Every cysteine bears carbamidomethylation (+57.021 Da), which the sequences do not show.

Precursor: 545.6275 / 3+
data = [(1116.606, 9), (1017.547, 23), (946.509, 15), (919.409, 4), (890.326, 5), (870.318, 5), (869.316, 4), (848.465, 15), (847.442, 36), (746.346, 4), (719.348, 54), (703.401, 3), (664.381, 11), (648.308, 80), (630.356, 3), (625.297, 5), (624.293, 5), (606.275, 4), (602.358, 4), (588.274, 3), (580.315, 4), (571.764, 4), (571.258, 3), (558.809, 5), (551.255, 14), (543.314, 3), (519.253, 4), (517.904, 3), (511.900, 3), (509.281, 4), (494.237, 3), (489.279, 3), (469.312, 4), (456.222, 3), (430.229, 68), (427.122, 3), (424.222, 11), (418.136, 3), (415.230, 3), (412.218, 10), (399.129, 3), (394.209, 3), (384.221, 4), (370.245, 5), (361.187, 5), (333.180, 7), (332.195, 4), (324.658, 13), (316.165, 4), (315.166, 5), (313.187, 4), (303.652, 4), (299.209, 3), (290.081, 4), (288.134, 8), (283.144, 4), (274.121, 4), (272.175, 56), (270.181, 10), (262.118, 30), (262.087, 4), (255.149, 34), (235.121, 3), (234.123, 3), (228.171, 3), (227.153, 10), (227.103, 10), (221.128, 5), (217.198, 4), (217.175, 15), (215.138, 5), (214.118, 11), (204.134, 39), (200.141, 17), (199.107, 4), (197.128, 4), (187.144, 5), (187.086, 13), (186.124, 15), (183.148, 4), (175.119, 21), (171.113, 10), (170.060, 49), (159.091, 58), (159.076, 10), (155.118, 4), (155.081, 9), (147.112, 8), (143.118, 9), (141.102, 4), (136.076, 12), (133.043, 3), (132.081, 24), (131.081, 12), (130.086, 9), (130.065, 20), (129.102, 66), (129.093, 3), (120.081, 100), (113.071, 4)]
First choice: GTFNVVAVKAPGFGDR
Reliability: secure, 99%
Modifications: none
Intensity explained: 38%
Protein match: Chaperonin GroEL (groEL, Q8CWW6)
Neutral mass: 1633.861 Da
Order not shown by the fragments: G1-T2, F3-V5, F13-D15
Assigned peaks: 120.081 -> imm F, 648.308 -> y6, 719.348 -> y7, 847.442 -> y8, 262.118 -> internal GFG, 1017.547 -> y10, 175.119 -> y1, 946.509 -> y9, 551.255 -> y5, 324.658 -> y6²⁺, 131.081 -> a2, 424.222 -> y8²⁺, 159.076 -> b2, 270.181 -> internal VVA, 1116.606 -> y11, 288.134 -> b3-H2O, 370.245 -> internal AVKA, 558.809 -> y11²⁺, 361.187 -> internal FNV, 384.221 -> internal NVVA, 519.253 -> b5, 509.281 -> y10²⁺, 313.187 -> internal NVV, 299.209 -> internal AVK, 494.237 -> y4

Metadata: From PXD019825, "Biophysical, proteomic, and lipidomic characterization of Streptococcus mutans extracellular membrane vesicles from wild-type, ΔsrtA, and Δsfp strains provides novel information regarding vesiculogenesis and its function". Sampled organism(s): Streptococcus mutans serotype C. The sample: material: cytoplasmic membrane; medium: Terleckyj defined medium; genotype: srtA deletion. The proteins were cleaved with trypsin. Spectra were acquired on Q Exactive HF.